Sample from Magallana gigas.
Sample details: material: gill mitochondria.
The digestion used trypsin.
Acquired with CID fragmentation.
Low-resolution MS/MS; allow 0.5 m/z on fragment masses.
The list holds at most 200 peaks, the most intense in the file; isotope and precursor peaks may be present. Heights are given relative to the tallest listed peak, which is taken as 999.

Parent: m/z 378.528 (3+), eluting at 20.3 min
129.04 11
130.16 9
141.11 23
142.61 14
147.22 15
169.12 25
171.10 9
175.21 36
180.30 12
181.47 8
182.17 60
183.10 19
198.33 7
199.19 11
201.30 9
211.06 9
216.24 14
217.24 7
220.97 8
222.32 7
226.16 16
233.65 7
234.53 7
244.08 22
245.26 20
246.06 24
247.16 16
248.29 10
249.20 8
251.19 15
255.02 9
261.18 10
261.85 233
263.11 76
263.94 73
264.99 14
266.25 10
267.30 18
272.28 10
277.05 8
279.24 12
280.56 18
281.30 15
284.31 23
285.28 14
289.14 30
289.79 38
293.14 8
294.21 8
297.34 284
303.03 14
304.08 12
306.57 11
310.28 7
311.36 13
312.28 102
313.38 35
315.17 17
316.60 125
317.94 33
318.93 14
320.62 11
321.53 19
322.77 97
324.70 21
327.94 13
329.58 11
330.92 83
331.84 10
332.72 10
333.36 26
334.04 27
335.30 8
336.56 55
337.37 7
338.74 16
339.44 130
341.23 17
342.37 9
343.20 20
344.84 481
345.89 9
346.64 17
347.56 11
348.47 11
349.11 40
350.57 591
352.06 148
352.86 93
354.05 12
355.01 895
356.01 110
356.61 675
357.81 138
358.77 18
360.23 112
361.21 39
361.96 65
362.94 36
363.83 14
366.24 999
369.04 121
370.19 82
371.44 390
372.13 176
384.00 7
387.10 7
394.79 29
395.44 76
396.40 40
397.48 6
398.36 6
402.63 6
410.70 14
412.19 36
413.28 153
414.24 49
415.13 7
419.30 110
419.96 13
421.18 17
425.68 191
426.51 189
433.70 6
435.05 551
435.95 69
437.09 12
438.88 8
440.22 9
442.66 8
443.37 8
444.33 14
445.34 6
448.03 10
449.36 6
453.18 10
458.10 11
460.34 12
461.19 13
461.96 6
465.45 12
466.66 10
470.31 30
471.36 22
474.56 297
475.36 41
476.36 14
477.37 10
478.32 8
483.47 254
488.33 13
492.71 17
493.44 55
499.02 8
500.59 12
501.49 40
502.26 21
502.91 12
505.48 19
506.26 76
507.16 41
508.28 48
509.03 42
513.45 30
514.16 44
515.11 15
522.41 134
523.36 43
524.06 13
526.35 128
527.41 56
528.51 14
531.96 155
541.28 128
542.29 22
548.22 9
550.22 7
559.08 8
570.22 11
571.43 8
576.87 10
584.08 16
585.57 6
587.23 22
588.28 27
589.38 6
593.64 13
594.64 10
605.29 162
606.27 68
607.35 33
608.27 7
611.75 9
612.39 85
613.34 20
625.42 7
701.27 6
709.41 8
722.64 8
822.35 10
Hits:
1. APQDEAPIHR (prob. 0.99)
Modifications: none; Chemical formula: C48H76N16O16; Calculated mass: 1132.5625 Da; Bonds covered: 8 of 9
Labelled peaks: 355.01 = y9^3 or b7^2 | 474.56 = y8-H2O^2 | 297.34 = b3 or y5^2 | 483.47 = y8^2 | 261.85 = y4^2 | 531.96 = y9^2 | 522.41 = y4 | 541.28 = b5 | 419.30 = y7^2 | 312.28 = y2 | 322.77 = y8^3 | 612.39 = b6 | 361.96 = y6^2 | 175.21 = y1 | 169.12 = b2 | 542.29 = b5 isotope | 613.34 = b6 isotope